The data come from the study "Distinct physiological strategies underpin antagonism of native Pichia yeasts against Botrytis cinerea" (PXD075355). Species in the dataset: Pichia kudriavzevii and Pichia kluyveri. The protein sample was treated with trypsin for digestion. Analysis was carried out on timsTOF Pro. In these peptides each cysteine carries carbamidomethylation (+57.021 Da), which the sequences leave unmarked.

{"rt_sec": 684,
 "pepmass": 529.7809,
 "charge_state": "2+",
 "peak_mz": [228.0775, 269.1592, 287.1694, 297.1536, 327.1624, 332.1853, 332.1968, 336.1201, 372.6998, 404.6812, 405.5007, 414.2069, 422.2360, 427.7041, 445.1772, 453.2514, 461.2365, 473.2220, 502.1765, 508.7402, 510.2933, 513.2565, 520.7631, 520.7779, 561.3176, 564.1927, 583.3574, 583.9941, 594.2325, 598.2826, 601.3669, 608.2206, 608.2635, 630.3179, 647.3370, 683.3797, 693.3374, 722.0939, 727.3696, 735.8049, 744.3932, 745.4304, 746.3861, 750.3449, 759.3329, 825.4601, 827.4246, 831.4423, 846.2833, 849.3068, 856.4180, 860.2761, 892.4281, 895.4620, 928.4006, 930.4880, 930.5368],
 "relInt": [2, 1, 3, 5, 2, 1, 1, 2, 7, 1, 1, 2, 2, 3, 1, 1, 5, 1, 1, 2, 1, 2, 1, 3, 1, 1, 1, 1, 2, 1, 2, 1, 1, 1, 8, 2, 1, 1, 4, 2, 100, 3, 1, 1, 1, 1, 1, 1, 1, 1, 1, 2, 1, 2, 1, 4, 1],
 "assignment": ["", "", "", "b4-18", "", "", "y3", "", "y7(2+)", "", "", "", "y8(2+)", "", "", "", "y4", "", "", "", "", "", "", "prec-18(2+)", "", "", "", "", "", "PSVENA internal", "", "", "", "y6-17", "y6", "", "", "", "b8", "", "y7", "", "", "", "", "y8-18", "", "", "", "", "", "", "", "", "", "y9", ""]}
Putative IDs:
#1 GASVPSVENAK - 0.99
Modified residues: none | Molecular formula: C44H75N13O17 | Calculated mass: 1057.5404 Da | Mass error: +6.5 ppm | Explained intensity: 69% | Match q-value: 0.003 | From protein: glucan 1,3-beta-glucosidase (BOH78_2598, A0A099P0V1) | Specificity: one end was not made by the enzyme